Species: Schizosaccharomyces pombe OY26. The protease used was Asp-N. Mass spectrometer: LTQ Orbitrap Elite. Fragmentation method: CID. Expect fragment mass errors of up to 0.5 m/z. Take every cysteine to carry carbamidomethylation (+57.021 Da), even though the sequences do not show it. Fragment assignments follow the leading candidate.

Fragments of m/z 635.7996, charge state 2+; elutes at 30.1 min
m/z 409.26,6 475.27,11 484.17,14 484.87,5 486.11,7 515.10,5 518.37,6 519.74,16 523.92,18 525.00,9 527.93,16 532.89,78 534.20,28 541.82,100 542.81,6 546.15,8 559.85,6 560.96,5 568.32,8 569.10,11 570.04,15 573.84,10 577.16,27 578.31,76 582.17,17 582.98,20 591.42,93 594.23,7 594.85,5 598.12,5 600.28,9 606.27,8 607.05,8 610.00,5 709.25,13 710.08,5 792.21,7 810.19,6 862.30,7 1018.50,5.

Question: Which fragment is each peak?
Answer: 862.30 (y8), 1018.50 (y9 +R), 578.31 (y10++ +H), 409.26 (b3 +DHR), 546.15 (b4 +H), 709.25 (b5 +Y), 810.19 (b6 +T), 541.82 (b9++ +GSQ), 591.42 (b10++ +V), 792.21 (b6-H2O), 532.89 (b9-H2O++), 518.37 (a4), 710.08 (b5 M+1)

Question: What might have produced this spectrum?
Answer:
* DHRHYTGSQVA (very strong, 99%)

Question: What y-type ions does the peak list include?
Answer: y8, y9 and y10.

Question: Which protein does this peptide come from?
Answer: Glutamate synthase [NADH] (glt1, Q9C102), residues 1522 to 1532.